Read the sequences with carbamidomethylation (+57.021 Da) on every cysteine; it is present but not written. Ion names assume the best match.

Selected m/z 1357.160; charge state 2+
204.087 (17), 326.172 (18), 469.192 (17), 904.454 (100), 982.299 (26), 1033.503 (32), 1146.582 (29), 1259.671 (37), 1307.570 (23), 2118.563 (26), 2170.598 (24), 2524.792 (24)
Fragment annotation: 904.454 -> y8; 1033.503 -> y9; 1146.582 -> y10; 1259.671 -> y11
Best match: MVNIEYEVFDDVLIEPTVNSMQK (low)
Neutral mass: 2712.305 Da

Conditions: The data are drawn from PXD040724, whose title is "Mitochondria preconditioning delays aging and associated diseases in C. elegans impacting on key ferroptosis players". Species: Caenorhabditis elegans. The sample: material: whole worms; extract: tryptic digest of worm lysate. Proteolytic enzyme: trypsin. The data come from Q Exactive.